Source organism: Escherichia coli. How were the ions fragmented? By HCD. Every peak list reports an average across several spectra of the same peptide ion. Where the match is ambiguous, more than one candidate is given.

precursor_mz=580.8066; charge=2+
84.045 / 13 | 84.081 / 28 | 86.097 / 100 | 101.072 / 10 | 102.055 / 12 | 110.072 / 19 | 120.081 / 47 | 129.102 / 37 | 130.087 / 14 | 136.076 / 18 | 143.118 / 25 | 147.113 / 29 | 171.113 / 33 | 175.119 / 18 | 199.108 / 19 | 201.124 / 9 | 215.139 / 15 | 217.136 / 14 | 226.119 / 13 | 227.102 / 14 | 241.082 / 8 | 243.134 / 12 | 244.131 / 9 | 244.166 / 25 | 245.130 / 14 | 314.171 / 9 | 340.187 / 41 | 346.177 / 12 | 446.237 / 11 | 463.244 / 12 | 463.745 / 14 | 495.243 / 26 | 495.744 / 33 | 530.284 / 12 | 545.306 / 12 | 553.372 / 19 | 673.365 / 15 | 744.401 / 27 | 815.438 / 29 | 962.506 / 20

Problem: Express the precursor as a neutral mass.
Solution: 1159.599 Da, the result of (m/z minus 1.00728) times 2.

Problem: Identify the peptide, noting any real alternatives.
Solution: {"TPFAAQVAAER": 0.99}

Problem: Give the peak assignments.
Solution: 175.119: y1; 446.237: y4; 545.306: y5; 673.365: y6; 744.401: y7; 815.438: y8; 962.506: y9; 530.284: y10 2+; 199.108: b2; 346.177: b3; 171.113: a2; 84.045: Imm-E-H2O; 101.072: Imm-Q; 102.055: Imm-E; 120.081: Imm-F

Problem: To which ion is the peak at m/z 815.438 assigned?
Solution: What appears at m/z 815.438 is y8, namely the last 8 residues (AAQVAAER), charge 1+.